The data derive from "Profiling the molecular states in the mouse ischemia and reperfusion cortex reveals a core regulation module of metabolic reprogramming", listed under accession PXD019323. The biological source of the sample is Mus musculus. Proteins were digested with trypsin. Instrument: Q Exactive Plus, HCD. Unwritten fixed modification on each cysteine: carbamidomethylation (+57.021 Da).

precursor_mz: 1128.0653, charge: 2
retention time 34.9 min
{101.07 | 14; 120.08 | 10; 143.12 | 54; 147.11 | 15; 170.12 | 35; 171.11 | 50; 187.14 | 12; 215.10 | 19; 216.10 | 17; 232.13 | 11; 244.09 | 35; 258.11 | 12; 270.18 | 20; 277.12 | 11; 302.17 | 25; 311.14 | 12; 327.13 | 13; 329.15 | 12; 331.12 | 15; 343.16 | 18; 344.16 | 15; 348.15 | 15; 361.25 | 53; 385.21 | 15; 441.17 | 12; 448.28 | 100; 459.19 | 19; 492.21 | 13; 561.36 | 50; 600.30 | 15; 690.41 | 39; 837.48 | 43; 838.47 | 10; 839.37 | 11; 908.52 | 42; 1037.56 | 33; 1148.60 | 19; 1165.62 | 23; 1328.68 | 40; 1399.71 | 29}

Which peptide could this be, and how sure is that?
GIVDQSQQAYQEAFEISK(hib)K
Assignment confidence: probable, 90%

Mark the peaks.
imm(Q) at 101.07 | imm(F) at 120.08 | a(2) at 143.12 | y(1) at 147.11 | b(2) at 171.11 | internal VD at 215.10 | internal QS at 216.10 | internal DQ at 244.09 | internal QE at 258.11 | b(3) at 270.18 | internal FE at 277.12 | internal SK(hib) at 302.17 | internal QEA-H2O at 311.14 | internal QEA at 329.15 | internal DQS at 331.12 | internal VDQ at 343.16 | internal QSQ at 344.16 | internal EAF at 348.15 | y(2) at 361.25 | b(4) at 385.21 | y(3) at 448.28 | internal DQSQ at 459.19 | internal AYQE at 492.21 | y(4) at 561.36 | b(6) at 600.30 | y(5) at 690.41 | y(6) at 837.48 | y(7) at 908.52 | y(8) at 1037.56 | y(9) at 1165.62 | y(10) at 1328.68 | y(11) at 1399.71